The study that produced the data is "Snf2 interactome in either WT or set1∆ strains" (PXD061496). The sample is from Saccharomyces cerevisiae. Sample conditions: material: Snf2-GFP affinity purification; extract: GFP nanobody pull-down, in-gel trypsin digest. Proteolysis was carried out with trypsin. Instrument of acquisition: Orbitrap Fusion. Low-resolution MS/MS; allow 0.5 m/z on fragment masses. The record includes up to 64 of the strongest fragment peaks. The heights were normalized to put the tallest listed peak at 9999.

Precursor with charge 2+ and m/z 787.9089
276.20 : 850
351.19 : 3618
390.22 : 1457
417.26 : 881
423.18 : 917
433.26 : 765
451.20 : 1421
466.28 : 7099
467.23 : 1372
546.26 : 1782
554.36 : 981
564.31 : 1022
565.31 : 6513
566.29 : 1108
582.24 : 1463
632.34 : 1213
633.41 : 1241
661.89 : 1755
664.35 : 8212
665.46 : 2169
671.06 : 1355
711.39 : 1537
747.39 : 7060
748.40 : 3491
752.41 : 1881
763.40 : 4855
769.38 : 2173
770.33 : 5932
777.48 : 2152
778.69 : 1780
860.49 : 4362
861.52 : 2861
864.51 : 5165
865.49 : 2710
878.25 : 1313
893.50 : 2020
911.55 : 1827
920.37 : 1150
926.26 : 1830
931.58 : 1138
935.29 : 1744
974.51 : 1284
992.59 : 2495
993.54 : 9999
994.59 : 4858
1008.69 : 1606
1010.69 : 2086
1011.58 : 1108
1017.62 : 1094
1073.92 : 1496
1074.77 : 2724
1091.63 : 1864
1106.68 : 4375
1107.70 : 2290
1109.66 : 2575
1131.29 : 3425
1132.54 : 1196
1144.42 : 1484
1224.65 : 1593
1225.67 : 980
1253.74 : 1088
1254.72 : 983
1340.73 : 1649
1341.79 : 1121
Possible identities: none found
Neutral mass: 1573.803 Da